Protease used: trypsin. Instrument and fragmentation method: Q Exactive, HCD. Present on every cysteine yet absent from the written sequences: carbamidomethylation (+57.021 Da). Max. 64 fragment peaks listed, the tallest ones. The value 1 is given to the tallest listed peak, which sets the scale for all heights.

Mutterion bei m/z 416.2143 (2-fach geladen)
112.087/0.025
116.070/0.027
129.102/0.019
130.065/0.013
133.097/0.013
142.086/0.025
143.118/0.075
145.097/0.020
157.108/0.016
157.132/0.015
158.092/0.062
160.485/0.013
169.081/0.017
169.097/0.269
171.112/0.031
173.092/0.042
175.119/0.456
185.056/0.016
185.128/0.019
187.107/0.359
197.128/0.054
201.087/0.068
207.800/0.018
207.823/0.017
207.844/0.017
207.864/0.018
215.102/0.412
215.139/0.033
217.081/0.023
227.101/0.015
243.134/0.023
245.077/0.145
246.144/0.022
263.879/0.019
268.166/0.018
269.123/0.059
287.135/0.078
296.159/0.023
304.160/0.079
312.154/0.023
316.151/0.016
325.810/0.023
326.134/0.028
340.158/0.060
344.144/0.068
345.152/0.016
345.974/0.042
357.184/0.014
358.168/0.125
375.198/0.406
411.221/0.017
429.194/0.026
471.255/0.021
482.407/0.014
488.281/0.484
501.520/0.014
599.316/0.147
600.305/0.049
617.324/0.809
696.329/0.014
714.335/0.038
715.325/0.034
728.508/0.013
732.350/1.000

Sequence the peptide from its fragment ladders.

Taking the precursor at m/z 416.2143 with its charge of 2+, we get a neutral mass of 830.414 Da.

From the C-terminus, the y series, with water plus one proton (19.018) as its origin:
y1 175.119: +156.101 = R
y2 304.160: +129.041 = E
y3 375.198: +71.038 = A
y4 488.281: +113.083 = L/I
y5 617.324: +129.043 = E
y6 732.350: +115.026 = D
The gap from the last y ion to the whole peptide (MH+) is 99.07, which corresponds to V

b ions in order from the N-terminus, measured from a proton (1.007):
b2 215.102: +214.095 = a gap, perhaps D + V
b3 344.144: +129.042 = E

Match: VDELAER, calculated mass 830.413 Da. Telling L from I takes more than these masses.

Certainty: 99%
Fragment matches: Imm-R-NH3 112.087; y1-H2O 157.108; LA-CO internal 157.132; y1-NH3 158.092; AE-CO internal 173.092; y1 175.119; LA internal 185.128; a2 187.107; AE internal 201.087; b2 215.102; EL-CO internal 215.139; DE-CO internal 217.081; EL internal 243.134; DE internal 245.077; y2-NH3 287.135; y2 304.160; a3 316.151; b3-H2O 326.134; b3 344.144; y3-H2O 357.184; y3-NH3 358.168; y3 375.198; DELA internal 429.194; y4-NH3 471.255; y4 488.281; y5-H2O 599.316; y5 617.324; y6-H2O 714.335; y6-NH3 715.325; y6 732.350